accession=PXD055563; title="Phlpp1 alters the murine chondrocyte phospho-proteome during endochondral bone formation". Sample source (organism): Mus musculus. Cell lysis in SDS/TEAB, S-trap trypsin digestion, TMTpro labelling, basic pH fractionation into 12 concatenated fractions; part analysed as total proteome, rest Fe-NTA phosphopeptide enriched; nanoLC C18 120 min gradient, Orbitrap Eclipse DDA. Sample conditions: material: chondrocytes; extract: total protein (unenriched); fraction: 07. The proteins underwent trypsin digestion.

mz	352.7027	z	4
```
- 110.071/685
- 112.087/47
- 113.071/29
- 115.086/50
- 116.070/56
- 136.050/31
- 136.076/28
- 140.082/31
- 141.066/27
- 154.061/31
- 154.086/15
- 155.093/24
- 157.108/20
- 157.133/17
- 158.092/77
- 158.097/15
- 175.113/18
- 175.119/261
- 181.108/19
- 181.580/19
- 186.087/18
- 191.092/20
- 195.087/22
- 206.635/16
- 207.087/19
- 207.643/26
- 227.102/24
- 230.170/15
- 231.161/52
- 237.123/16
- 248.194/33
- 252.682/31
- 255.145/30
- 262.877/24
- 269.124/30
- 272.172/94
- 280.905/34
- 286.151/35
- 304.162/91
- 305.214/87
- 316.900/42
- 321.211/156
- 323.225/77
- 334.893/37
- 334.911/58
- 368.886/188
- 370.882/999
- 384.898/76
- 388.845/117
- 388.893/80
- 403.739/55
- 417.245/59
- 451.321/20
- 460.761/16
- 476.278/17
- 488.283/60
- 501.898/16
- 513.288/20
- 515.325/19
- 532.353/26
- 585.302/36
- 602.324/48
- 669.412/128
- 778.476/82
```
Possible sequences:
1. [+304.2071]-RAHHNALER	0.99
Modified residues: a TMTpro tag on the N-terminus; Elemental formula: C53[13C]7H99N21[15N]2O16; Matched intensity: 43%; Bonds covered: 8 of 8; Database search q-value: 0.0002; Source protein: Protein max (Max, P28574); Species: Mus musculus; Neutral mass: 1406.782 Da; Residues whose order the peaks leave open: none
Fragment assignments: {"110.07": "immonium H", "112.09": "immonium R-NH3", "157.11": "y1-H2O", "158.09": "y1-NH3", "175.12": "y1", "231.16": "b1 2+", "286.15": "y2-H2O", "304.16": "y2", "305.21": "cleaved tag", "368.89": "b7 3+", "403.74": "b4 2+", "417.25": "y3", "460.76": "b5 2+", "488.28": "y4", "515.33": "b2-NH3", "532.35": "b2", "585.30": "y5-NH3", "602.32": "y5", "669.41": "b3"}